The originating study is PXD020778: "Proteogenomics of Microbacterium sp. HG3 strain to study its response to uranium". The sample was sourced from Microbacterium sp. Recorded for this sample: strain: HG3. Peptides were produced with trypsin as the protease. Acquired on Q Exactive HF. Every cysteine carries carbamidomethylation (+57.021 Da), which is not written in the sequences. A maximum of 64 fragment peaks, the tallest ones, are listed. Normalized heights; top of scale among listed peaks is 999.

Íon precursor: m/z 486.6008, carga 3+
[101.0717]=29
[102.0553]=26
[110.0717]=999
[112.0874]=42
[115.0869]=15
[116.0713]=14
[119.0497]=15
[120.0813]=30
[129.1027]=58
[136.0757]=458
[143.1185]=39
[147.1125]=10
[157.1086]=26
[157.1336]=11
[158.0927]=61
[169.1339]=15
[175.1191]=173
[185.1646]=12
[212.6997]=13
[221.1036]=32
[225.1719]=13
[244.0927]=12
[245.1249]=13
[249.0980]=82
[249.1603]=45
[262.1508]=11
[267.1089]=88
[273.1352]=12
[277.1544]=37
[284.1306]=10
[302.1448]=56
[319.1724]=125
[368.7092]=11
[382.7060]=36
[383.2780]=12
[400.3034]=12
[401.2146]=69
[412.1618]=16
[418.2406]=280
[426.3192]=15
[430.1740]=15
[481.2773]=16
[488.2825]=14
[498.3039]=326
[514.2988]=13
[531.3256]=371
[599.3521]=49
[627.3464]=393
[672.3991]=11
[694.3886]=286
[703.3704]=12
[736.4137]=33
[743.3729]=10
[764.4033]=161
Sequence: RLIDEHYLVGSR
How sure: likely, 70%
Close rivals: RLLDEHYLVGSR - unlikely, 30%
The I/L forms fit the peaks equally well.
Peaks accounted for for the first candidate: y1 175.1191; y2 262.1508; y3 319.1724; y4 418.2406; y5 531.3256; y6 694.3886; b3 383.2780; b4 498.3039; b5 627.3464; b6 764.4033; b6++ 382.7060; y1-H2O 157.1086; y1-NH3 158.0927; y2-NH3 245.1249; y3-NH3 302.1448; y4-NH3 401.2146; y5-NH3 514.2988; b4-NH3 481.2773; a5 599.3521; a6 736.4137; EH-H2O internal 249.0980; YL-CO internal 249.1603; EH internal 267.1089; YL internal 277.1544; EHY-H2O internal 412.1618; EHY internal 430.1740; Imm-E 102.0553; Imm-H 110.0717; Imm-R-NH3 112.0874; Imm-Y 136.0757